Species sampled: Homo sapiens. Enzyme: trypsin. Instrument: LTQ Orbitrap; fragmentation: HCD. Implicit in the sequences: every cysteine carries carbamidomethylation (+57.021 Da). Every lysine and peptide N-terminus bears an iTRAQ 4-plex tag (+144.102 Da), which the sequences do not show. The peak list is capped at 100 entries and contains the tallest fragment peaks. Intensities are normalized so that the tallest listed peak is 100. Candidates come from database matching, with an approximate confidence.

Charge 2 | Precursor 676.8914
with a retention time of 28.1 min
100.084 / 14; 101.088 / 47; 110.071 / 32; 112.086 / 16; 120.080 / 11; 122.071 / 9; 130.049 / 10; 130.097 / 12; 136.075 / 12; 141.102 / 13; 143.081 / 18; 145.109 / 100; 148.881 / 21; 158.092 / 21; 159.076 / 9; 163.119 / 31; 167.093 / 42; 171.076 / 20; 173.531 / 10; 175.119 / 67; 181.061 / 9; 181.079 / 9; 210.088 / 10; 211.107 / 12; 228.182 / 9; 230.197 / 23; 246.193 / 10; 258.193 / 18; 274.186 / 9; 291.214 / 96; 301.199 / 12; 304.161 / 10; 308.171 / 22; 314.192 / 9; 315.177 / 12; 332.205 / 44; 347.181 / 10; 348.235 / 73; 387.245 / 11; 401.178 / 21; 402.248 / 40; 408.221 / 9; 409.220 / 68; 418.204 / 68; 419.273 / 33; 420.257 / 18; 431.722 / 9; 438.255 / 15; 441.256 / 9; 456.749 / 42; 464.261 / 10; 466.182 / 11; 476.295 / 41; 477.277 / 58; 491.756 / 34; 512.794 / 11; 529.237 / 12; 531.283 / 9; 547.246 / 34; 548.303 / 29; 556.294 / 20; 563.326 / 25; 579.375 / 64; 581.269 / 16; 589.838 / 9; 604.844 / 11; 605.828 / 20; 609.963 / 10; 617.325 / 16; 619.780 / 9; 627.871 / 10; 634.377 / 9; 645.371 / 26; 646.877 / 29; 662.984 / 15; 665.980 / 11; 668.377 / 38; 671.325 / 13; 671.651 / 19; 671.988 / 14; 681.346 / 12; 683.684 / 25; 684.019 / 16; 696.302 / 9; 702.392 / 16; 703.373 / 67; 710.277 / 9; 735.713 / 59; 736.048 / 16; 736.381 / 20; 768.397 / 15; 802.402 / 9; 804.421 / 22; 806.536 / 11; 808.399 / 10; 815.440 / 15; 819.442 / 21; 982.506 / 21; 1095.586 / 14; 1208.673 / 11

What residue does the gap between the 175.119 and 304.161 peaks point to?
The distance between the peaks is 129.042, which fits the residue mass of glutamate (E), 129.043.

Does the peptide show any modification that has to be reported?
Negative.

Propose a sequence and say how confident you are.
IIYKENER [0.99]

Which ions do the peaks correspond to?
145.11 -> tag ion, 418.20 -> y3, 175.12 -> y1, 668.38 -> p-NH3²⁺, 547.25 -> y4, 491.76 -> y6²⁺, 548.30 -> y7²⁺, 230.20 -> a1, 982.51 -> y6, 401.18 -> y3-NH3, 158.09 -> y1-NH3, 819.44 -> y5, 258.19 -> b1, 112.09 -> Imm-R-NH3, 1095.59 -> y7, 136.08 -> Imm-Y, 529.24 -> y4-H2O, 806.54 -> b4, 304.16 -> y2, 589.84 -> b7²⁺

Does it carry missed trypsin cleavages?
1, after K4.